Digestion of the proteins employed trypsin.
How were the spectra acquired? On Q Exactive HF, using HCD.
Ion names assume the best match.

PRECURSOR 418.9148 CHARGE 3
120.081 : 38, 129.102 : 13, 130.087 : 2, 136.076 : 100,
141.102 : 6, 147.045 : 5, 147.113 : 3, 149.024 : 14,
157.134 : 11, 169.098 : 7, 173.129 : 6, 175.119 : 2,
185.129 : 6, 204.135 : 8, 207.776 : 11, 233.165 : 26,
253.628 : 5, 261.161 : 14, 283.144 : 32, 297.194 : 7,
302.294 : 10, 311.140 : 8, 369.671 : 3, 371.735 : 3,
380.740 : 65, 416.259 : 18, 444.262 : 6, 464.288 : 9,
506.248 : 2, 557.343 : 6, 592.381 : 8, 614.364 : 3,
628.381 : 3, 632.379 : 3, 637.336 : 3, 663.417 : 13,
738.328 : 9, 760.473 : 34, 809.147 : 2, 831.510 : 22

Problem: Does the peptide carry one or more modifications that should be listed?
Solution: No, none.

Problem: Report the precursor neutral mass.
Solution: 1253.723 Da, where the mass equals 3 times (m/z − 1.00728).

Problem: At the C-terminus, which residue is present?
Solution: Lysine [K].

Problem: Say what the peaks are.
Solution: [(136.076, "Imm-Y"), (380.740, "y7^2"), (120.081, "Imm-F"), (760.473, "y7"), (283.144, "a2"), (233.165, "int(FI-CO)"), (831.510, "y8"), (416.259, "y8^2"), (261.161, "int(FI)"), (129.102, "y1-H2O"), (663.417, "y6"), (157.134, "int(IA-CO)"), (464.288, "y4"), (592.381, "y5"), (311.140, "b2"), (204.135, "y2"), (297.194, "int(PAK)"), (169.098, "int(AP)"), (141.102, "int(AP-CO)"), (557.343, "int(PAKFL)"), (444.262, "int(PAKF)"), (185.129, "int(IA)"), (147.113, "y1"), (614.364, "int(PAKFLG)"), (130.087, "y1-NH3")]

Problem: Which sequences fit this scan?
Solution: YFIAPAKFLGK
Confidence in the match: 99%

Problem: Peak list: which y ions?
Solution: y1, y2, y4, y5, y6, y7 and y8.